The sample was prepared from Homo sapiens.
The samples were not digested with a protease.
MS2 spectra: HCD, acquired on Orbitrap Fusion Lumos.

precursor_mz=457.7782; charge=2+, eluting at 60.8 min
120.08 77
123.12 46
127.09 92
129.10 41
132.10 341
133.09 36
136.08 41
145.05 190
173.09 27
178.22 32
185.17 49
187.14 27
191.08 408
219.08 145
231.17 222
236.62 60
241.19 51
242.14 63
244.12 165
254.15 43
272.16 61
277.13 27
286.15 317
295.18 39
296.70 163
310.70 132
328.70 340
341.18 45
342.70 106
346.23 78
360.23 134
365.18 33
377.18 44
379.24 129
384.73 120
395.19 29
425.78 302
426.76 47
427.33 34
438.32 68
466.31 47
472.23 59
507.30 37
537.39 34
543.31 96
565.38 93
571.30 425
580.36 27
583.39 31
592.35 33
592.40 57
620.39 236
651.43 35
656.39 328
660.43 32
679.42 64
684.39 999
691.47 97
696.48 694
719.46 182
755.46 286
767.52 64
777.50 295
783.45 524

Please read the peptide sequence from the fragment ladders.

Precursor (2+) at m/z 457.7782: neutral mass 913.542 Da.

The y ions, taken from the C-terminus, build up from water plus a proton (19.018):
y1 132.10: +113.08 = L/I
y2 231.17: +99.07 = V
y? 696.48: +465.31 = an open gap
y? 767.52: +71.04 = A
MH+ minus the last y ion: 147.03 = M(+15.99)

b series (read from the N-terminus; start 1.007, a proton):
b2 219.08: +218.07 = possibly A + M(+15.99), or M + S
b4 472.23: +253.15 = possibly P + R
b5 571.30: +99.07 = V
b6 684.39: +113.09 = L/I
b7 783.45: +99.06 = V
Remainder from the last b ion to MH+ minus water: 113.09 = L/I

So far the sequence reads M(ox)A[gap 253.15]VLVL, with masses in place of the unread parts. I and L are not distinguished.

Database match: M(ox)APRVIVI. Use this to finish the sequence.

253.15: PR, 253.154 by calculation
Total: 913.542 Da calculated, 913.542 Da from the precursor.

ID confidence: confident, 99%
Peak annotations: {"y1 +I": 132.10, "y2 +V": 231.17, "y6": 696.48, "y7 +A": 767.52, "b2 +M(ox)A": 219.08, "b4 +PR": 472.23, "b4(2+)": 236.62, "b5 +V": 571.30, "b5(2+)": 286.15, "b6 +I": 684.39, "b6(2+)": 342.70, "b7 +V": 783.45, "b5-CH4SO": 507.30, "b6-CH4SO": 620.39, "b7-CH4SO": 719.46, "a2": 191.08, "a5": 543.31, "a6": 656.39, "a7": 755.46, "precursor-CH4SO(2+)": 425.78, "internal-PRVI": 466.31, "internal-PRVIV": 565.38}